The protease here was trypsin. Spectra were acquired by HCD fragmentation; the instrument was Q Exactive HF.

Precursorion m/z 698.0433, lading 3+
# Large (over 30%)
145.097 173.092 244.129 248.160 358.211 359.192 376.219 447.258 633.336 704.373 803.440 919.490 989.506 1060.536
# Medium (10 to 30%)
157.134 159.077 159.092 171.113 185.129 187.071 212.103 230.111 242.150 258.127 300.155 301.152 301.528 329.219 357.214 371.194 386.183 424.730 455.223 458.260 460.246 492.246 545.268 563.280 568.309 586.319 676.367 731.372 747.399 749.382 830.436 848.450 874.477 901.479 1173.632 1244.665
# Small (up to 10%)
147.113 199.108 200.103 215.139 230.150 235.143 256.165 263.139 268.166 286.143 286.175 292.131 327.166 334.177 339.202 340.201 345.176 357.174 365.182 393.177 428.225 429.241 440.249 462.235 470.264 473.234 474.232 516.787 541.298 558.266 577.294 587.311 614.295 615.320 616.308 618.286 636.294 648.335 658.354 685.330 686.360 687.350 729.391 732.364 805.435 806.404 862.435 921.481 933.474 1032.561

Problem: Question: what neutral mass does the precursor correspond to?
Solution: Evaluating 3 × (m/z − 1.00728) gives 2091.108 Da.

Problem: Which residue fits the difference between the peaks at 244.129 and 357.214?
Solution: With a residue mass of 113.084, leucine or isoleucine (L/I) matches the gap of 113.085.

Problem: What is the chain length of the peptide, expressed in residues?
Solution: It has 21 residues.

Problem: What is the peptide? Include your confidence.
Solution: TAAITGAYVALADAVAWAQTK (prob. 99%)

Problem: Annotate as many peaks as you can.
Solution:
a2+ 145.097
y1+ 147.113
int AI-CO 157.134
int TG 159.077
immonium W 159.092
int VA 171.113
b2+ 173.092
int AI 185.129
int AD 187.071
int AQ 200.103
int IT 215.139
y2-H2O+ 230.150
int YV-CO 235.143
int AVA 242.150
b3+ 244.129
y2+ 248.160
int AAI 256.165
int YV 263.139
int AIT-H2O 268.166
int AIT 286.175
int GAY 292.131
int LAD 300.155
int AQT 301.152
a4+ 329.219
int AYV 334.177
b4-H2O+ 339.202
b4+ 357.214
y3-H2O+ 358.211
y3-NH3+ 359.192
int ALAD 371.194
y3+ 376.219
int WAQ 386.183
int TGAY 393.177
b5-H2O+ 440.249
y4+ 447.258
b5+ 458.260
b7-H2O+ 568.309
b7+ 586.319
y11++ 587.311
y5-H2O+ 615.320
y5-NH3+ 616.308
y5+ 633.336
y6-H2O+ 686.360
y6-NH3+ 687.350
y6+ 704.373
b8-H2O+ 731.372
b8+ 749.382
y7+ 803.440
b9-H2O+ 830.436
b9+ 848.450
y8+ 874.477
b10-H2O+ 901.479
b10+ 919.490
y9+ 989.506
y10+ 1060.536
y11+ 1173.632
y12+ 1244.665

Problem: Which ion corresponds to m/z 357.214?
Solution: Identity of m/z 357.214: b4+ - the first 4 residues (TAAI), charge 1+.

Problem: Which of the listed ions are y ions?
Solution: y1, y2, y3, y4, y5, y6, y7, y8, y9, y10, y11 and y12.